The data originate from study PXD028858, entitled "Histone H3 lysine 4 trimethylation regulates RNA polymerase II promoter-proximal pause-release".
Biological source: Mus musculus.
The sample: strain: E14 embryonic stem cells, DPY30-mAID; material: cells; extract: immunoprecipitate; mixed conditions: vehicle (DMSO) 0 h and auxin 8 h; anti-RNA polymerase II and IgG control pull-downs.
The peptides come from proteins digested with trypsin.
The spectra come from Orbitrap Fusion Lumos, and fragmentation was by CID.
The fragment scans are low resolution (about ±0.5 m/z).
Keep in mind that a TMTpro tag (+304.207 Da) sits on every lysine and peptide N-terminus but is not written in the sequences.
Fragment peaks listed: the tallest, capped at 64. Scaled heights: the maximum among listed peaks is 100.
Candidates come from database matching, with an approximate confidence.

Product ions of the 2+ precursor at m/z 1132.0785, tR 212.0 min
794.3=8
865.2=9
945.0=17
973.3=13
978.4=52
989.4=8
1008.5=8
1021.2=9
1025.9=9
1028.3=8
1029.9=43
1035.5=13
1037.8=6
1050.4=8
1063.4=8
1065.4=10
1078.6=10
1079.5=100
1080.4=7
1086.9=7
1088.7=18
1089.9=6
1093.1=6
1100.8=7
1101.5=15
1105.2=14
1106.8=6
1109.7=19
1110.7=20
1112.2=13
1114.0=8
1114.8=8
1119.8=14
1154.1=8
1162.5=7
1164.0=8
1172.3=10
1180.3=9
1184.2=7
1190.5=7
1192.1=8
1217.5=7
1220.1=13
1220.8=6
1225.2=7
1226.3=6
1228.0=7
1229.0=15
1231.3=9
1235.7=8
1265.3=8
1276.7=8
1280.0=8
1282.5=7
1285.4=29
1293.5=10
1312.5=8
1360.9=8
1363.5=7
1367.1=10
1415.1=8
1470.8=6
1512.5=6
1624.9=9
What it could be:
- NDIFAIGSLM[+15.9949]DDYLGLVS (90%)
PTMs: oxidation on M10 | Molecular formula: C95[13C]7H160N20[15N]2O33S | Calculated mass: 2262.1414 Da | Precursor mass error: +0.4 ppm | Share of listed intensity explained: 17% | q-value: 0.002 | Source protein: DNA-directed RNA polymerase II subunit RPB7 (Polr2g, P62488) | Position in protein: 155-172 | Taxon: Mus musculus | Residues whose order the peaks leave open: N1-F4, S8-L9, M10-S18
Labelled peaks: 978.4 b6 | 1285.4 y12 | 1035.5 b7 | 865.2 b5 | 1028.3 y9 | 1235.7 b9 | 794.3 b4 | 1217.5 b9-H2O